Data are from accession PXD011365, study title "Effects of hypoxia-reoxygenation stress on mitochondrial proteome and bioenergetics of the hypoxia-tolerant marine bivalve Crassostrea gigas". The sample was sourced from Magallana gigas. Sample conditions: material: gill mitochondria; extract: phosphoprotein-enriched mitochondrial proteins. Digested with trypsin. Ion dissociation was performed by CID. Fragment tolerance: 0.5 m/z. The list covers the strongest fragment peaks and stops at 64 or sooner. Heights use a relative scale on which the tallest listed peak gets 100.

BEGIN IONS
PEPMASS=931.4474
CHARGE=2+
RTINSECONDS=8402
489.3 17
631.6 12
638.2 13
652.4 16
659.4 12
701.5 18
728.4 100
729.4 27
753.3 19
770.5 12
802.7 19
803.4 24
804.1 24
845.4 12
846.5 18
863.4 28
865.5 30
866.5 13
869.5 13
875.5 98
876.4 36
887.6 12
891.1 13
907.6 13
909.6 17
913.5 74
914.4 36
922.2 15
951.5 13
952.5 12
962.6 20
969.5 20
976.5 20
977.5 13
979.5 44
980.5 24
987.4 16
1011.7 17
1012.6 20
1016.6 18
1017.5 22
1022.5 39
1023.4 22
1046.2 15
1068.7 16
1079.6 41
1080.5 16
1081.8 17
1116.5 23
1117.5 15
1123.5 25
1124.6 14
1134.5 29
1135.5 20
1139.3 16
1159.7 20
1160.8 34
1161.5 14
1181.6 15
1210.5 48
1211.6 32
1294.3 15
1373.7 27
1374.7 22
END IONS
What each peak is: 728.4 is y7, 875.5 is y8 +F, 1022.5 is y9 +F, 1123.5 is y10 +T, 1210.5 is y11 +S, 1373.7 is y12 +Y, 489.3 is b4, 652.4 is b5 +Y, 987.4 is b8 +STF, 1134.5 is b9 +F, 969.5 is b8-H2O, 1116.5 is b9-H2O, 729.4 is y7 isotope, 876.4 is y8 isotope, 1023.4 is y9 isotope, 1117.5 is b9-H2O isotope, 1124.6 is y10 isotope, 1135.5 is b9 isotope, 1211.6 is y11 isotope, 1374.7 is y12 isotope
Interpretation: FLEVYSTFFPTGNPDK - probable
Chemical formula: C89H124N18O26; Calculated mass: 1860.8934 Da; Share of listed intensity explained: 42%; Precursor neutral mass: 1860.880 Da; Stretches of unproven order: F1-V4, P10-K16